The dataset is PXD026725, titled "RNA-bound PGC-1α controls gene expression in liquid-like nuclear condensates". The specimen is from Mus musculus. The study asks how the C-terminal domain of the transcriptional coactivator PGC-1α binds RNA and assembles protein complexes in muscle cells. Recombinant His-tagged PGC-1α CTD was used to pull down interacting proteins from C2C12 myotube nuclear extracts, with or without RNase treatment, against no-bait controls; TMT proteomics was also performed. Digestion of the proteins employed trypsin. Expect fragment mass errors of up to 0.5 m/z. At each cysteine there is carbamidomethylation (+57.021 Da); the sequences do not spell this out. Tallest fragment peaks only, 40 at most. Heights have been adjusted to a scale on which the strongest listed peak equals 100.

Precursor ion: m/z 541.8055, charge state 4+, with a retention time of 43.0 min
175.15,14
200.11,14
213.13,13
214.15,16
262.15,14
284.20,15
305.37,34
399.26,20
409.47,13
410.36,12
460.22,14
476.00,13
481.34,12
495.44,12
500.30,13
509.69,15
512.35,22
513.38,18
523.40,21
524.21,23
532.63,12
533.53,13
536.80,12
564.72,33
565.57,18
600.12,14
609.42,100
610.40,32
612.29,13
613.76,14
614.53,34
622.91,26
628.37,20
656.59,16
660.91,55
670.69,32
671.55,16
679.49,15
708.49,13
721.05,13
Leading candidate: QLGSKDGPPHQVLVVPLHSR
Certainty: 90%
PTMs: none
Formula: C96H158N30O27
Calculated monoisotopic mass: 2163.1913 Da
Mass error: +0.7 ppm
Bond coverage: 6 of 19
From protein: Pre-rRNA-processing protein TSR1 homolog (Tsr1, Q5SWD9)
Protein's organism: Mus musculus
Neutral mass: 2163.193 Da
What each peak is:
609.42  y5
305.37  y5++
610.40  y5 M+1
622.91  b12++ or y17+++
512.35  y4
399.26  y3
214.15  a2
679.49  b13++ or y19+++
262.15  y2
175.15  y1
200.11  y3++
500.30  b10-H2O++
708.49  y6